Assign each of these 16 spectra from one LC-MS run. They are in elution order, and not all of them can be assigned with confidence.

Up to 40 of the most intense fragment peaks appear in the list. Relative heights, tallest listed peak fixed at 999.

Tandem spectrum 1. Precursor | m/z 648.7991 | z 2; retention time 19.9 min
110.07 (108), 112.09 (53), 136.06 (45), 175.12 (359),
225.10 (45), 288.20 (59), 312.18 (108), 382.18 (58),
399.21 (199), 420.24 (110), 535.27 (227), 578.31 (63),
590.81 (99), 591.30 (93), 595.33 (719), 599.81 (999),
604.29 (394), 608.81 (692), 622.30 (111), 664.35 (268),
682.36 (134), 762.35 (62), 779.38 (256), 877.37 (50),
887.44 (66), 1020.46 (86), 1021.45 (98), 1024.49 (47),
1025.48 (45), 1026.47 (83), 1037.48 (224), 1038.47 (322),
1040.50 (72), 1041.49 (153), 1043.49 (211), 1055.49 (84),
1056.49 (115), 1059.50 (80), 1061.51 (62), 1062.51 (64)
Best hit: [TMTpro]-DDS[Phospho]PVSHR 99%
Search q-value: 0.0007
Ion assignments: 599.81 [prec-H3PO4^2+]; 595.33 [y5]; 604.29 [b3-H3PO4]; 175.12 [y1]; 664.35 [y6-H3PO4]; 779.38 [y7-H3PO4]; 535.27 [b2]; 399.21 [y3]; 420.24 [b1]; 110.07 [imm. H]; 312.18 [y2]; 887.44 [b6-H3PO4]; 578.31 [y5-NH3]; 382.18 [y3-NH3]; 112.09 [imm. R-NH3]; 225.10 [internal SH]

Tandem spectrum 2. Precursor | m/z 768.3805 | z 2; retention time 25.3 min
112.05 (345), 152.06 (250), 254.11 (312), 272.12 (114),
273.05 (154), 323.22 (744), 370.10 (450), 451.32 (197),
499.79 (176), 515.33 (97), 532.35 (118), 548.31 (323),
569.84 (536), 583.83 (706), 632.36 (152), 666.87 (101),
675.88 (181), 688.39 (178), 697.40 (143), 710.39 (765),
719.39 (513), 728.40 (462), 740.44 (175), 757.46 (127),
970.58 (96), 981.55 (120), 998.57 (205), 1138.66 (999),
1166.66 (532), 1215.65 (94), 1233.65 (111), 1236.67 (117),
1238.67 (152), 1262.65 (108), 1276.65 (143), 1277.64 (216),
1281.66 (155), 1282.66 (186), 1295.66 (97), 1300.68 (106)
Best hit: [TMTpro]-ARPQPSGPAPS[Phospho]S 98%
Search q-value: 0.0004
Ion assignments: 1138.66 [a9]; 583.83 [b9^2+]; 1166.66 [b9]; 719.39 [prec-H3PO4^2+]; 370.10 [y3]; 548.31 [b8^2+]; 998.57 [b7]; 499.79 [b7^2+]; 740.44 [b4-NH3]; 273.05 [y2]; 632.36 [b10^2+]; 757.46 [b4]; 981.55 [b7-NH3]; 532.35 [b2]; 272.12 [y3-H3PO4]; 666.87 [b11-H3PO4^2+]; 515.33 [b2-NH3]; 970.58 [a7]

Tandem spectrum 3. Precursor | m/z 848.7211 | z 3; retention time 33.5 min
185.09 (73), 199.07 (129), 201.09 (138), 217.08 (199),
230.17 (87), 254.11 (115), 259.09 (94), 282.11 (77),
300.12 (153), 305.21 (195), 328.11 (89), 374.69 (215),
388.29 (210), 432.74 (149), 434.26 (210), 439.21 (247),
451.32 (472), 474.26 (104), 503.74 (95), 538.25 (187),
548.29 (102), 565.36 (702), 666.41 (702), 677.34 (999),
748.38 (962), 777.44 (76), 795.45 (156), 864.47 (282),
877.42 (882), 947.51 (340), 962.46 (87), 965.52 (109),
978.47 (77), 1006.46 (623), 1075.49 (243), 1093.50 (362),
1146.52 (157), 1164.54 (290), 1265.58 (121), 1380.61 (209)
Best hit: [TMTpro]-EGGEAEESATDTTS[Phospho]ETNK[TMTpro] 98%
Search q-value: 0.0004
Ion assignments: 677.34 [b4]; 748.38 [b5]; 877.42 [b6]; 666.41 [y3]; 565.36 [y2]; 1006.46 [b7]; 451.32 [y1]; 1093.50 [b8]; 1164.54 [b9]; 864.47 [y5-H3PO4]; 1075.49 [b8-H2O]; 434.26 [b1]; 1380.61 [b11]; 217.08 [internal ES]; 305.21 [cleaved tag]; 1146.52 [b9-H2O]; 795.45 [y4]; 432.74 [y5-H3PO4^2+]; 201.09 [internal EA]; 199.07 [internal ES-H2O]; 1265.58 [b10]; 965.52 [y6-H3PO4]; 259.09 [internal EE]; 962.46 [y5]; 978.47 [a7]; 777.44 [y4-H2O]

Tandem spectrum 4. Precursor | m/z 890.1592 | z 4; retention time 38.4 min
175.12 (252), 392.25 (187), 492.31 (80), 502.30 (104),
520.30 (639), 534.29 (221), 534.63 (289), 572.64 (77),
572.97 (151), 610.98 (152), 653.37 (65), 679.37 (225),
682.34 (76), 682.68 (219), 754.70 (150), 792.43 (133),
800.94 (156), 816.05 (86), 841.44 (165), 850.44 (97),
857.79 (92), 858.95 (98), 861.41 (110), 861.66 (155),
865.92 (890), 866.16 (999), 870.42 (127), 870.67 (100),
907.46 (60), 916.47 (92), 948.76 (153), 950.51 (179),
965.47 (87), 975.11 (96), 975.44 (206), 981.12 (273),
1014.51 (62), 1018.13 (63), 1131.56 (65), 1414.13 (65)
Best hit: [TMTpro]-SQPPGEDS[Phospho]DTDVDDDSRPPGRPAEVHLER 65%; else [TMTpro]-SQPPGEDSDT[Phospho]DVDDDSRPPGRPAEVHLER 20%
Ion assignments, assuming the first: 520.30 [b2]; 534.63 [y14^3+ iso1]; 175.12 [y1]; 679.37 [y12^2+]; 534.29 [y14^3+]; 392.25 [b1]; 950.51 [y8]; 800.94 [y14^2+]; 610.98 [y16^3+]; 572.97 [y15^3+ iso1]; 502.30 [b2-H2O]; 492.31 [a2]; 572.64 [y15^3+]; 682.34 [y18^3+]; 653.37 [y5]; 1014.51 [y18-NH3^2+]; 907.46 [y16-NH3^2+]

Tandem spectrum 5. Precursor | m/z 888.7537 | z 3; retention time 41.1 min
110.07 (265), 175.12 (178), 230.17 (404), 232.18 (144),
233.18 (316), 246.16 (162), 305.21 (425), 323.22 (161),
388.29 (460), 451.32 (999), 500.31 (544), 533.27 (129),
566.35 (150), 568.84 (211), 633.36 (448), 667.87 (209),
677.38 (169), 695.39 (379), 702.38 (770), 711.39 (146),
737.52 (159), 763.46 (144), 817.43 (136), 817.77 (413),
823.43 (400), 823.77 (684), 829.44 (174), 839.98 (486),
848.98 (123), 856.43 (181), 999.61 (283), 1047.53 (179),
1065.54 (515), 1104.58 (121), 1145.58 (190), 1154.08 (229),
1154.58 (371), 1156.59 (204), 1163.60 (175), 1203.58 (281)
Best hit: [TMTpro]-K[TMTpro]FDHES[Phospho]S[Phospho]PGTDEDK[TMTpro] 95%
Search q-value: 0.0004
Ion assignments: 451.32 [y1]; 500.31 [b3^2+]; 1065.54 [y7]; 633.36 [b5^2+]; 305.21 [cleaved tag]; 695.39 [y3]; 999.61 [b3]; 110.07 [imm. H]; 568.84 [b4^2+]; 667.87 [b6-H3PO4^2+]; 1047.53 [y7-H2O]; 677.38 [y3-H2O]; 737.52 [b1]; 566.35 [y2]; 533.27 [y7^2+]

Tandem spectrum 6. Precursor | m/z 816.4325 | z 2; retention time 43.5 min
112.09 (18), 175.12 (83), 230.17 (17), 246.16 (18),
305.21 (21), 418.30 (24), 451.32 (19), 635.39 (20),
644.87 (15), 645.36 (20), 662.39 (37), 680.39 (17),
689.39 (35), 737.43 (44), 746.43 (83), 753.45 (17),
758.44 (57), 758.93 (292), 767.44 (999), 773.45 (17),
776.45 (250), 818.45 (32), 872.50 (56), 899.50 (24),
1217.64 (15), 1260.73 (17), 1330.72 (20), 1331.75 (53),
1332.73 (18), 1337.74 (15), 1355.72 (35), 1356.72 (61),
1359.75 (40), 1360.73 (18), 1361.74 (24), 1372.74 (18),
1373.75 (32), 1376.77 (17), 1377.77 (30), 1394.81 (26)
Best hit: [TMTpro]-GSGRPAS[Phospho]LYLAR 90%
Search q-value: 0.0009
Ion assignments: 767.44 [prec-H3PO4^2+]; 175.12 [y1]; 872.50 [y8-H3PO4]; 1359.75 [b11-H3PO4]; 662.39 [b4]; 899.50 [b7-H3PO4]; 305.21 [cleaved tag]; 645.36 [b4-NH3]; 635.39 [y5]; 112.09 [imm. R-NH3]; 246.16 [y2]; 680.39 [b11-H3PO4^2+]; 644.87 [b10-H3PO4^2+]

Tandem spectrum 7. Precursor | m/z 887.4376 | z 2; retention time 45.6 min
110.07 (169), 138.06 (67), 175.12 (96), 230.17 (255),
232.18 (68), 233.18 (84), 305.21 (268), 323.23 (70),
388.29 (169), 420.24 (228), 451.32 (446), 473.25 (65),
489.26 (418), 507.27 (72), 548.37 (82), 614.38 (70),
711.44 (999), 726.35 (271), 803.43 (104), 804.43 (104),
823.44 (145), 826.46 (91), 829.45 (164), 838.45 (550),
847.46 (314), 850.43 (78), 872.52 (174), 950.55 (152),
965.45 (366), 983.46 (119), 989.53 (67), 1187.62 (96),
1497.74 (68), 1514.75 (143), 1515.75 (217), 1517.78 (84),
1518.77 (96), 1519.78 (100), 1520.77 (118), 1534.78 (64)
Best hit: [TMTpro]-DS[Phospho]PTYDPYK[TMTpro] 90%; else [TMTpro]-DSPT[Phospho]YDPYK[TMTpro] 5%
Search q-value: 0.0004
Ion assignments, assuming the first: 711.44 [y3]; 838.45 [prec-H3PO4^2+]; 451.32 [y1]; 489.26 [b2-H3PO4]; 965.45 [b6-H3PO4]; 305.21 [cleaved tag]; 420.24 [b1]; 1187.62 [y7]; 826.46 [y4]; 850.43 [b5-H3PO4]; 614.38 [y2]; 989.53 [y5]

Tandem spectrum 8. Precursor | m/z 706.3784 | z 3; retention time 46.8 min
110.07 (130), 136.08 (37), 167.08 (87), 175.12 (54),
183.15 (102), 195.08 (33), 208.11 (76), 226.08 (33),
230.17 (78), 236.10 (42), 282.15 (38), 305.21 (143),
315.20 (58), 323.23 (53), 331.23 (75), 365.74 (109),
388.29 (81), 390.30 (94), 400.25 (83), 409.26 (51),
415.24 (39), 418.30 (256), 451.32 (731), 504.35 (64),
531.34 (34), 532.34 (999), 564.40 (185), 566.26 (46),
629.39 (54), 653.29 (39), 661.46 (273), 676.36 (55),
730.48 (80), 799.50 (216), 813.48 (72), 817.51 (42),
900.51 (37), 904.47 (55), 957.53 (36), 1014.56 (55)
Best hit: [TMTpro]-INPPSSGGTSSS[Phospho]PIK[TMTpro] 98%
Ion assignments: 532.34 [b2]; 451.32 [y1]; 661.46 [y3]; 418.30 [b1]; 564.40 [y2]; 305.21 [cleaved tag]; 365.74 [y4-H3PO4^2+]; 390.30 [a1]; 730.48 [y4-H3PO4]; 331.23 [y3^2+]; 813.48 [b5]; 504.35 [a2]; 1014.56 [b8]; 629.39 [b3]; 409.26 [y5-H3PO4^2+]; 817.51 [y5-H3PO4]; 282.15 [internal PPS]; 900.51 [b6]; 957.53 [b7]

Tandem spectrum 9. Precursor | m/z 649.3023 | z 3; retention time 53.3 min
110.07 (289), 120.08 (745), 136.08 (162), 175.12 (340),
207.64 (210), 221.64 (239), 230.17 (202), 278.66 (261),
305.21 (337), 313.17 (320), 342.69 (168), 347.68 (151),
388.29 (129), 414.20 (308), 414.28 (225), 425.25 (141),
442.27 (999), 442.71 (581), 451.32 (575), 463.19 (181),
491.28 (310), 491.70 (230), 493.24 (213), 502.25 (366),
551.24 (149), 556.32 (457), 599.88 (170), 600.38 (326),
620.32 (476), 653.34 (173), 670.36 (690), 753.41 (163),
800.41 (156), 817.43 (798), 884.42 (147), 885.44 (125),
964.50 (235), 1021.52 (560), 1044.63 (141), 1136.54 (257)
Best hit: [TMTpro]-HNS[Phospho]SDGFFNNGPLR 90%; else [TMTpro]-HNSS[Phospho]DGFFNNGPLR 10%
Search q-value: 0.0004
Ion assignments, assuming the first: 442.27 [b1]; 817.43 [y7]; 120.08 [imm. F]; 670.36 [y6]; 442.71 [b6-H3PO4^2+]; 1021.52 [y9]; 556.32 [b2]; 175.12 [y1]; 305.21 [cleaved tag]; 313.17 [b3-H3PO4^2+]; 414.20 [b5-H3PO4^2+]; 110.07 [imm. H]; 278.66 [b2^2+]; 1136.54 [y10]; 221.64 [b1^2+]; 964.50 [y8]; 491.70 [b6^2+]; 414.28 [a1]; 463.19 [b5^2+]; 653.34 [y6-NH3]; 800.41 [y7-NH3]; 884.42 [b6-H3PO4]; 425.25 [y4-NH3]

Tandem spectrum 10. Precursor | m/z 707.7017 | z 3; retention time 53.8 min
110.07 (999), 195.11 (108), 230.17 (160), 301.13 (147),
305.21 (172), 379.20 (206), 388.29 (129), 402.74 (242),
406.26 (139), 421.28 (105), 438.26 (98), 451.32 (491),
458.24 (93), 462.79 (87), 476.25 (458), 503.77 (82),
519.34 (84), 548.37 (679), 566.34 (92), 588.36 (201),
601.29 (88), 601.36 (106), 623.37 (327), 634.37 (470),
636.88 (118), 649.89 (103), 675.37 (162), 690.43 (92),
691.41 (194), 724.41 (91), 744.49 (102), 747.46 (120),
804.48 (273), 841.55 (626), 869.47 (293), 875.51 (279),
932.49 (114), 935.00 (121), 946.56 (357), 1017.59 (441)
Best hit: [TMTpro]-TIDLGAAAHYT[Phospho]GDK[TMTpro] 90%; else [TMTpro]-TIDLGAAAHY[Phospho]TGDK[TMTpro] 5%
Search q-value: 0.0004
Ion assignments, assuming the first: 110.07 [imm. H]; 451.32 [y1]; 634.37 [b3]; 1017.59 [b8]; 946.56 [b7]; 623.37 [y3]; 869.47 [y5-H3PO4]; 875.51 [b6]; 804.48 [b5]; 305.21 [cleaved tag]; 301.13 [internal HY]; 406.26 [b1]; 747.46 [b4]; 566.34 [y2]; 519.34 [b2]; 503.77 [y6-H3PO4^2+]

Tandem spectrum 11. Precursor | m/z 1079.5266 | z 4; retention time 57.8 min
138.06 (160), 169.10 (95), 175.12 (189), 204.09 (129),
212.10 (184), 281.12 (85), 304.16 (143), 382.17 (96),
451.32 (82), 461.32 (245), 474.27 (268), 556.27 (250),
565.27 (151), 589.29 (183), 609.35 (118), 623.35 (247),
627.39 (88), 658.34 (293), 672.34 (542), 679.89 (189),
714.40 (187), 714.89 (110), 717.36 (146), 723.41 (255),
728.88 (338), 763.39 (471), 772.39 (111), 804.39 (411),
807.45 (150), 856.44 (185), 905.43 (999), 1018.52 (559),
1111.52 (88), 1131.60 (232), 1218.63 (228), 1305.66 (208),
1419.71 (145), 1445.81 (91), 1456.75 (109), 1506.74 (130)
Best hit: [TMTpro]-RPSFSST[Phospho]PVISPAPNSTPANSNTNSNSSLITSQDAVER 45%; else [TMTpro]-RPSFSS[Phospho]TPVISPAPNSTPANSNTNSNSSLITSQDAVER 15%; else [TMTpro]-RPS[Phospho]FSSTPVISPAPNSTPANSNTNSNSSLITSQDAVER 15%; else [TMTpro]-RPSFS[Phospho]STPVISPAPNSTPANSNTNSNSSLITSQDAVER 15%
Ion assignments, assuming the first: 905.43 [y8]; 1018.52 [y9]; 672.34 [b9^2+]; 763.39 [b11-H2O^2+]; 804.39 [y7]; 728.88 [b10^2+]; 474.27 [y4]; 723.41 [b11-H3PO4^2+]; 623.35 [b9-H3PO4^2+]; 461.32 [b1]; 1131.60 [y10]; 1218.63 [y11]; 1305.66 [y12]; 175.12 [y1]; 679.89 [b10-H3PO4^2+]; 856.44 [b13^2+]; 212.10 [internal PN]; 589.29 [y5]; 565.27 [b7-H2O^2+]; 807.45 [b13-H3PO4^2+]; 717.36 [y6]; 1419.71 [y13]; 304.16 [y2]; 1506.74 [y14]; 772.39 [b11^2+]; 1456.75 [b10]; 169.10 [internal PA]; 1445.81 [b11-H3PO4]; 627.39 [b3-H2O]

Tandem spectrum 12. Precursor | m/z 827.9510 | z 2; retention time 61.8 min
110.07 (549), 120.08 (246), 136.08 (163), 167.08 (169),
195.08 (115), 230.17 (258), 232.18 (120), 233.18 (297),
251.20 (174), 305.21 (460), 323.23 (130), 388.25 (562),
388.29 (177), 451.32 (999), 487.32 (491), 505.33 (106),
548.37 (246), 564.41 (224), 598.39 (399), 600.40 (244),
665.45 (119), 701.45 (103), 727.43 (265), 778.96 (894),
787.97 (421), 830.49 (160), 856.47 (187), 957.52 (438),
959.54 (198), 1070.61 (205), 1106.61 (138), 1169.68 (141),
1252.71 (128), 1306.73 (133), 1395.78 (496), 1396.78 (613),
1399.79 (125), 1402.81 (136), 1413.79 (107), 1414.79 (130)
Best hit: [TMTpro]-T[Phospho]VITEEFK[TMTpro] 99%
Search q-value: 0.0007
Ion assignments: 451.32 [y1]; 778.96 [prec-H3PO4^2+]; 487.32 [b2-H3PO4]; 305.21 [cleaved tag]; 957.52 [y5]; 598.39 [y2]; 727.43 [y3]; 120.08 [imm. F]; 600.40 [b3-H3PO4]; 1070.61 [y6]; 959.54 [b6-H3PO4]; 856.47 [y4]; 830.49 [b5-H3PO4]; 1169.68 [y7]; 1106.61 [b7-H3PO4]; 701.45 [b4-H3PO4]

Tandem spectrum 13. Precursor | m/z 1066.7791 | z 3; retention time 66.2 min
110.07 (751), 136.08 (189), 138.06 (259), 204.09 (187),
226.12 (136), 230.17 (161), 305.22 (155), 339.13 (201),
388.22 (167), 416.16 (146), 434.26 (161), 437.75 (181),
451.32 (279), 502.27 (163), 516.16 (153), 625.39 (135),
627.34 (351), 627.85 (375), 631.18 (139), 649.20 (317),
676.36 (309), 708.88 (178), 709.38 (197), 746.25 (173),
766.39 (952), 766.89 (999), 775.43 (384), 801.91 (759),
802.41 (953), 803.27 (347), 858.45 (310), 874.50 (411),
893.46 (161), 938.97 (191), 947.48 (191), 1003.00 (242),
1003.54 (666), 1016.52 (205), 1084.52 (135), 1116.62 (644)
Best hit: [TMTpro]-ENQVVELHYDAIC[Carbamidomethyl]QYMGPS[Phospho]DTDDD 55%; else [TMTpro]-ENQVVELHYDAIC[Carbamidomethyl]QYMGPSDT[Phospho]DDD 35%
Ion assignments, assuming the first: 766.89 [b10^2+ iso1]; 802.41 [b11^2+ iso1]; 766.39 [b10^2+]; 801.91 [b11^2+]; 110.07 [imm. H]; 1003.54 [b6]; 1116.62 [b7]; 874.50 [b5]; 775.43 [b4]; 627.85 [b8^2+ iso1]; 627.34 [b8^2+]; 803.27 [y8-H3PO4]; 649.20 [y6-H3PO4]; 858.45 [b12^2+]; 676.36 [b3]; 709.38 [b9^2+ iso1]; 136.08 [imm. Y]; 708.88 [b9^2+]; 746.25 [y7-H3PO4]; 434.26 [b1]; 305.22 [cleaved tag]; 416.16 [internal HYD]

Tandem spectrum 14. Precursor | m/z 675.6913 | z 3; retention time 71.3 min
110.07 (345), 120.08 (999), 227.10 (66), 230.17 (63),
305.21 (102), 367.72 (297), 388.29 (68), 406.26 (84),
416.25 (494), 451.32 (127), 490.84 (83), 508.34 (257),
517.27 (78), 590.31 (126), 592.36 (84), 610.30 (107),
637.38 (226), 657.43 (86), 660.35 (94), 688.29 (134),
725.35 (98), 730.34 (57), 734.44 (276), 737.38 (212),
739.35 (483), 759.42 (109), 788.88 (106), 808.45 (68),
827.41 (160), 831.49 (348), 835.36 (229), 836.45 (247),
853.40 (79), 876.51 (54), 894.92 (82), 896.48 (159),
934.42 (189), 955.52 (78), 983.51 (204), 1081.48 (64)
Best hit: [TMTpro]-ST[Phospho]DFVFIPPEGK[TMTpro] 50%; else [TMTpro]-S[Phospho]TDFVFIPPEGK[TMTpro] 50%
Ion assignments, assuming the first: 120.08 [imm. F]; 416.25 [y5^2+]; 831.49 [y5]; 367.72 [y4^2+]; 734.44 [y4]; 508.34 [y2]; 836.45 [b5-H3PO4]; 835.36 [b4]; 637.38 [y3]; 737.38 [b4-H3PO4]; 983.51 [b6-H3PO4]; 934.42 [b5]; 688.29 [b3]; 451.32 [y1]; 590.31 [b3-H3PO4]; 305.21 [cleaved tag]; 227.10 [internal PE]; 1081.48 [b6]

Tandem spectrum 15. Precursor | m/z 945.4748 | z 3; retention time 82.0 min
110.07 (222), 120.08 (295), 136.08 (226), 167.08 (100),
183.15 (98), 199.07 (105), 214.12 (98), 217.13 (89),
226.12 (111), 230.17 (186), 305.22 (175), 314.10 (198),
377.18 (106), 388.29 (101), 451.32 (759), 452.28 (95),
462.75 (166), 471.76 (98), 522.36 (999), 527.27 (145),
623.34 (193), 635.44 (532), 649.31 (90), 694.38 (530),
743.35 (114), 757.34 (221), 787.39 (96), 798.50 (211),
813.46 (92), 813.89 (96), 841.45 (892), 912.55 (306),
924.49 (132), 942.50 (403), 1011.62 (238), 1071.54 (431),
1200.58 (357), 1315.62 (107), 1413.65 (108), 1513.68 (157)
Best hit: [TMTpro]-FGNAFTEEDS[Phospho]ELVVNYIAK[TMTpro] 99%
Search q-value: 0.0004
Ion assignments: 522.36 [y2]; 841.45 [b5]; 451.32 [y1]; 635.44 [y3]; 694.38 [b4]; 1071.54 [b7]; 942.50 [b6]; 1200.58 [b8]; 912.55 [y5]; 120.08 [imm. F]; 1011.62 [y6]; 136.08 [imm. Y]; 798.50 [y4]; 623.34 [b3]; 305.22 [cleaved tag]; 1513.68 [b11-H3PO4]; 924.49 [b6-H2O]; 1315.62 [b9]; 377.18 [internal VNY]; 214.12 [internal VN]; 452.28 [b1]; 813.46 [a5]

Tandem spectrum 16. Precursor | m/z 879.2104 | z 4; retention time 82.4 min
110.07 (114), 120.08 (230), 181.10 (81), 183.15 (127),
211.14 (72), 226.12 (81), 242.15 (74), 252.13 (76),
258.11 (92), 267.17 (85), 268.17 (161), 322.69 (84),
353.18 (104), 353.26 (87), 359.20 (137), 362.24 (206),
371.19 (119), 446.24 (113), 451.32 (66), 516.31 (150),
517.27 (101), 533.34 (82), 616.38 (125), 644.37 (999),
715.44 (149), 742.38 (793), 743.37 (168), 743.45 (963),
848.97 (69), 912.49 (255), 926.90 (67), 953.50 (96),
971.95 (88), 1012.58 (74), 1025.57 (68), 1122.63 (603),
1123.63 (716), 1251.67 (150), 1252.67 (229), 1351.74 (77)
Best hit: [TMTpro]-GPGQVPTATS[Phospho]ALSLELQEVEPLGLPQASPSR 40%; else [TMTpro]-GPGQVPTAT[Phospho]SALSLELQEVEPLGLPQASPSR 25%; else [TMTpro]-GPGQVPTATSALS[Phospho]LELQEVEPLGLPQASPSR 20%
Ion assignments, assuming the first: 644.37 [b4]; 742.38 [y7]; 1123.63 [y11 iso1]; 1122.63 [y11]; 912.49 [y9]; 1252.67 [y12 iso1]; 362.24 [b1]; 268.17 [internal PLG]; 1251.67 [y12]; 516.31 [b3]; 359.20 [y3]; 183.15 [internal PL-CO]; 616.38 [a4]; 371.19 [internal ELQ]; 446.24 [y4]; 353.18 [internal ELQ-H2O]; 517.27 [y5]; 258.11 [internal QE]; 226.12 [internal PQ]; 1012.58 [b8]; 242.15 [internal LQ]; 211.14 [internal PL]; 1025.57 [y10]

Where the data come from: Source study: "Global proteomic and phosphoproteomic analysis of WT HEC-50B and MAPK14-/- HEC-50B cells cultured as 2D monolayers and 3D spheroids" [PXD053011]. Derived from Homo sapiens. Conditions of this sample: strain: HEC-50B; material: cells; time: 12 days culture; extract: phosphopeptides (Fe-NTA enrichment); mixed conditions: wild type and MAPK14 knockout, 2D monolayer and 3D spheroid; fraction: 2. Enzymatic digestion was performed using trypsin. Mass spectrometer Orbitrap Exploris 480, fragmentation HCD.